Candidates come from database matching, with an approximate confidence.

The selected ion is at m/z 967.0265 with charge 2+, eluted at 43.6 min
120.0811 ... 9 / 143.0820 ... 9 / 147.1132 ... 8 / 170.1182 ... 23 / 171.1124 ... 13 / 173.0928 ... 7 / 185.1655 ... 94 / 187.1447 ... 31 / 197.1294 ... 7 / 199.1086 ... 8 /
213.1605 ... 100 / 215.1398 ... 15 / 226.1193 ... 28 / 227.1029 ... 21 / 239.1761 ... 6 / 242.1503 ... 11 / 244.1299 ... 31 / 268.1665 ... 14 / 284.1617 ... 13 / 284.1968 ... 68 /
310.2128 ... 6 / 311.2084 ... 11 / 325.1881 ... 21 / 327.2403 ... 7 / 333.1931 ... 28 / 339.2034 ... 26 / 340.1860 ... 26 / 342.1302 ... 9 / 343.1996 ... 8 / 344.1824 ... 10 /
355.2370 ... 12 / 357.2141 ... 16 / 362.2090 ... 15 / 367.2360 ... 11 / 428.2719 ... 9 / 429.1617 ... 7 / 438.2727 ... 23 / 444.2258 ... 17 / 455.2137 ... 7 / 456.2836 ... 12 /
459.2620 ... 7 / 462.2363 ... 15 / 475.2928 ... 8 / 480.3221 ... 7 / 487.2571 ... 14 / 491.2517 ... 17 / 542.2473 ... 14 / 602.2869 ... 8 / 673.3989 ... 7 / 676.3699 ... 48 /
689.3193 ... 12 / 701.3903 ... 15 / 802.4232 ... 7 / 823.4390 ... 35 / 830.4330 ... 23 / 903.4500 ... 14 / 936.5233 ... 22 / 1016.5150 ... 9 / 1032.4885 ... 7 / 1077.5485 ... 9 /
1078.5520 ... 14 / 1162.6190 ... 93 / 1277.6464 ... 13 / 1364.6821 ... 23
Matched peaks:
- y1+ +K, 147.1132
- y2+ +W, 333.1931
- y3+ +E, 462.2363
- y4+ +K[hydroxyisobutyryl], 676.3699
- y5+ +F, 823.4390
- y6+ +L, 936.5233
- y8+ +PE, 1162.6190
- y9+ +D, 1277.6464
- y10+ +S, 1364.6821
- b2+ +IV, 213.1605
- b3+ +A, 284.1968
- b4+ +A, 355.2370
- b5+ +T, 456.2836
- y3-H2O+, 444.2258
- b5-H2O+, 438.2727
- a2+, 185.1655
- a4+, 327.2403
- int AA, 143.0820
- int VA, 171.1124
- int AT, 173.0928
- int TL-CO, 187.1447
- int TL-H2O, 197.1294
- int PE-CO, 199.1086
- int TL, 215.1398
- int AAT-H2O, 226.1193
- int PE, 227.1029
- int VAA, 242.1503
- int AAT, 244.1299
- int PEL, 340.1860
- int DPE, 342.1302
- int VAAT, 343.1996
- int K[hydroxyisobutyryl]E, 344.1824
- int AATL, 357.2141
- int FK[hydroxyisobutyryl], 362.2090
- int SDPE, 429.1617
- int DPEL, 455.2137
- int LFK[hydroxyisobutyryl], 475.2928
- int PELF, 487.2571
- int FK[hydroxyisobutyryl]E, 491.2517
- int PELFK[hydroxyisobutyryl], 701.3903
- int PELFK[hydroxyisobutyryl]E, 830.4330
- immonium F, 120.0811
Match: IVAATLSDPELFK[hydroxyisobutyryl]EWK 0.90
Mods: hydroxyisobutyrylation on K13 | Molecular formula: C91H141N19O27 | Monoisotopic mass: 1932.0244 Da | Mass error: +7.2 ppm | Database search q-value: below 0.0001 | Species: Mus musculus | Precursor neutral mass: 1932.038 Da | Stretches of unproven order: I1-V2, P9-E10

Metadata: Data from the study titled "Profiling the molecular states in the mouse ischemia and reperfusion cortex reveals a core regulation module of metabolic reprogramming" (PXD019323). The origin of the sample is Mus musculus. Protein digestion was performed with trypsin. Instrument and fragmentation method: Q Exactive Plus, HCD.